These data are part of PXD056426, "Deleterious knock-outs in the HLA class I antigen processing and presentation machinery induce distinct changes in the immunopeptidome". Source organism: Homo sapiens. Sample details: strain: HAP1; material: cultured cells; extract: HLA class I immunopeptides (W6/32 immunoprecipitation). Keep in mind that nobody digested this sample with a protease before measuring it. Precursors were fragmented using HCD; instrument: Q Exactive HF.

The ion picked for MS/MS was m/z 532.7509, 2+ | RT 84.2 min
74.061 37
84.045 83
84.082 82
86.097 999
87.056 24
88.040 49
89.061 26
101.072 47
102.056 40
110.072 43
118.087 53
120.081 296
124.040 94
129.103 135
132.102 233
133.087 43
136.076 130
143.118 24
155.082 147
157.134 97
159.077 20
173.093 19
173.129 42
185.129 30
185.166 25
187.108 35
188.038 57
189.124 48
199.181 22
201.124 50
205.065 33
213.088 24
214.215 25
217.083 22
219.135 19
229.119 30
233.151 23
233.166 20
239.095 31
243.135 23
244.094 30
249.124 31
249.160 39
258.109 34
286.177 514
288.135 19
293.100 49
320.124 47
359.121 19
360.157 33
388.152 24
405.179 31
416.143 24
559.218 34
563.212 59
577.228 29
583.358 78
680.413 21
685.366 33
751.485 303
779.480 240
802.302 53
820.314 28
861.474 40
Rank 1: QEFGDQDLL
ID confidence: weak, 50%
Alternatives: QEFGDQDIL [weak, 50%]
Mass alone cannot separate the I and L versions.
Peaks accounted for, taking the likeliest candidate: 132.10 is y1+, 258.11 is b2+, 405.18 is b3+, 577.23 is b5+, 820.31 is b7+, 388.15 is b3-NH3+, 559.22 is b5-H2O+, 802.30 is b7-H2O+, 101.07 is a1+, 320.12 is int(FGD), 359.12 is int(DQD), 416.14 is int(GDQD), 84.05 is immonium E-H2O, 86.10 is immonium L/I, 88.04 is immonium D, 102.06 is immonium E, 120.08 is immonium F